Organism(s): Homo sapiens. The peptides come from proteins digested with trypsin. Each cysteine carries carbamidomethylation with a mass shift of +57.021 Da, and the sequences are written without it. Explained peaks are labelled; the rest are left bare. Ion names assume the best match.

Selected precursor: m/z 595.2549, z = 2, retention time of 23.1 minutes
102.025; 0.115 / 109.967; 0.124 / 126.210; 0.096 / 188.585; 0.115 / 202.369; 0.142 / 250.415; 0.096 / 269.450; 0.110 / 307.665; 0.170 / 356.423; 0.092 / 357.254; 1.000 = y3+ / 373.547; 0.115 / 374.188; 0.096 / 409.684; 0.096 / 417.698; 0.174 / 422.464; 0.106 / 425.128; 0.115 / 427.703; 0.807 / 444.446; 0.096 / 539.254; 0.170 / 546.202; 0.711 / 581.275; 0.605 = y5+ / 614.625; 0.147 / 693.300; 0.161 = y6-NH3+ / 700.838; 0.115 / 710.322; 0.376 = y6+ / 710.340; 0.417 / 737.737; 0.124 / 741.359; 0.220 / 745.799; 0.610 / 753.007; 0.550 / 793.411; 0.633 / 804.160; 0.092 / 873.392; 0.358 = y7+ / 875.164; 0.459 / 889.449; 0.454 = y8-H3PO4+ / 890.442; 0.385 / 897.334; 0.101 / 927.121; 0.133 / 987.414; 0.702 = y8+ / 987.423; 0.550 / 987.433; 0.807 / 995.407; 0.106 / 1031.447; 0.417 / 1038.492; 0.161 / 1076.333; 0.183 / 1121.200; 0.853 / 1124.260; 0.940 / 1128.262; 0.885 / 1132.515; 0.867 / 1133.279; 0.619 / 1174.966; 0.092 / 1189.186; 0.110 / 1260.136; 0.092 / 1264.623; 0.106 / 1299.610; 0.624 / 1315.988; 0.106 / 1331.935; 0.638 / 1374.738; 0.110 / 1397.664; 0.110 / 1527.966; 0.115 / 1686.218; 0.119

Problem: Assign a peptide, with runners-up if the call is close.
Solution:
* AMNYEGS(ph)PIK: 99%